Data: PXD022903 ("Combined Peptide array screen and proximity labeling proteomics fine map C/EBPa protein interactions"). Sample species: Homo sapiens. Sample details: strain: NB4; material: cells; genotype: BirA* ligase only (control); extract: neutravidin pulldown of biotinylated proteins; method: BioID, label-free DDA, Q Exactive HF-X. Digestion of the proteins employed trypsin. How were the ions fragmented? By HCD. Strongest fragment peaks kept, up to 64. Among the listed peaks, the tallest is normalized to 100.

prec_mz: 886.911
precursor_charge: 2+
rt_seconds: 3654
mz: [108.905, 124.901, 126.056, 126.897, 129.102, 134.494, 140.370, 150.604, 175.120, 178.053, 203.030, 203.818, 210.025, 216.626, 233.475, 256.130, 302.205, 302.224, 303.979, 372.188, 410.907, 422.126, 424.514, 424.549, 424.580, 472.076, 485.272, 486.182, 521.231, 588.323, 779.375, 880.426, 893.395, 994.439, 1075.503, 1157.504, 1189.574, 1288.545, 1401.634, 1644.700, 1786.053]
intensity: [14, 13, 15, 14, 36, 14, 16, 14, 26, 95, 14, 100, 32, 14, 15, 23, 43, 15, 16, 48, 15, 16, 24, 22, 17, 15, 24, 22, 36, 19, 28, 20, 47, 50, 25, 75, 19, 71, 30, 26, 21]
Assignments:
y1: 175.120
y3: 521.231
y7: 893.395
y8: 994.439
y9: 1157.504
y10: 1288.545
y11: 1401.634
y14: 1644.700
b4: 372.188
b5: 485.272
b7: 779.375
b8: 880.426
Rank 1: KGADIMYTGTVDC[+57.0215]WR [0.99]
Calculated monoisotopic mass: 1771.8022 Da; Backbone bonds with an ion: 8 of 14; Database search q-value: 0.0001; Neutral mass: 1771.807 Da